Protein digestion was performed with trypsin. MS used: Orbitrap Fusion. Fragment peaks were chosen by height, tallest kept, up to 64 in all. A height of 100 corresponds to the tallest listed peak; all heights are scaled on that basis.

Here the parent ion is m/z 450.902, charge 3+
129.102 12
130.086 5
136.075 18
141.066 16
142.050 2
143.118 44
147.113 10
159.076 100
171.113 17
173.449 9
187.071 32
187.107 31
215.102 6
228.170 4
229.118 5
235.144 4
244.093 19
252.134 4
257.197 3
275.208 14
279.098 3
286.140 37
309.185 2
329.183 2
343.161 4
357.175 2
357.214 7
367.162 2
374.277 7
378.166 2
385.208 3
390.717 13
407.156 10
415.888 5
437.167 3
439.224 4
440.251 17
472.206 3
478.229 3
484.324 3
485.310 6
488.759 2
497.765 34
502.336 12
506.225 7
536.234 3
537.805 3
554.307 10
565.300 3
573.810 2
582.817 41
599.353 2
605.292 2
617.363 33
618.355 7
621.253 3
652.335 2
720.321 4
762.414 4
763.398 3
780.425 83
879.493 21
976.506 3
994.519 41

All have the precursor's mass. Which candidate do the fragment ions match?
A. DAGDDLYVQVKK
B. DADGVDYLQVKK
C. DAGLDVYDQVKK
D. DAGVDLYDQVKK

C; DAGLDVYDQVKK. b and y ions matched in the spectrum: 8 for A, 6 for B, 18 for C and 13 for D.

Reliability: 99%
Interpreted peaks: 129.102 [y1-H2O], 130.086 [y1-NH3], 136.075 [Imm-Y], 143.118 [internal GL-CO], 147.113 [y1], 159.076 [a2], 171.113 [internal GL], 187.071 [b2], 187.107 [internal DV-CO], 215.102 [internal DV], 228.170 [internal VK], 229.118 [internal LD], 244.093 [b3], 257.197 [y2-H2O], 275.208 [y2], 279.098 [internal YD], 286.140 [internal GLD], 309.185 [y5^2], 329.183 [a4], 343.161 [internal DQV], 357.175 [b4], 374.277 [y3], 378.166 [internal DVY], 385.208 [internal GLDV], 390.717 [y6^2], 407.156 [internal YDQ], 440.251 [y7^2], 472.206 [b5], 484.324 [y4-H2O], 485.310 [y4-NH3], 488.759 [y8-H2O^2], 497.765 [y8^2], 502.336 [y4], 506.225 [internal VYDQ], 554.307 [y9^2], 573.810 [y10-H2O^2], 582.817 [y10^2], 599.353 [y5-H2O], 617.363 [y5], 762.414 [y6-H2O], 763.398 [y6-NH3], 780.425 [y6], 879.493 [y7], 976.506 [y8-H2O], 994.519 [y8]